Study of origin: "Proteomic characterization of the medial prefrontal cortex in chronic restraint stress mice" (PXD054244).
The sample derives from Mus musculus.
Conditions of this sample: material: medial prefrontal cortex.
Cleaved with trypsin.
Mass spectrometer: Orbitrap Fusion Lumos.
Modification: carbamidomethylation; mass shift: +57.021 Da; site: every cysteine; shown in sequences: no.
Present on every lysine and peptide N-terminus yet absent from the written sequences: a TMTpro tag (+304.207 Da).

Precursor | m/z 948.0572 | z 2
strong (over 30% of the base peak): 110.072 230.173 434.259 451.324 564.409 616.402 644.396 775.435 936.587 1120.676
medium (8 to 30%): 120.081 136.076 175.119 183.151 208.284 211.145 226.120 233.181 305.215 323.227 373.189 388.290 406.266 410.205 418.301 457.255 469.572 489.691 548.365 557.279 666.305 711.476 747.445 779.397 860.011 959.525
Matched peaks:
b1: 434.259
b3: 644.396
y1: 451.324
b4: 775.435
y5: 936.587
y2: 564.409
y7: 1120.676
a3: 616.402
tag ion: 305.215
y3: 711.476
a1: 406.266
PL internal: 211.145
PQ internal: 226.120
imm(F): 120.081
a4: 747.445
PQF internal: 373.189
PL-CO internal: 183.151
b6: 959.525
PSPQ internal: 410.205
Candidate: EPLMPSPQFIK (0.99)
Mods: only the fixed ones
Elemental formula: C76[13C]14H145N15[15N]4O22S
Monoisotopic mass: 1894.0883 Da
Mass error: +6.1 ppm
Matched intensity: 67%
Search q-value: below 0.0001
Neutral mass: 1894.100 Da
Order not fixed by the main ion series: P2-L3, P5-S6, P7-Q8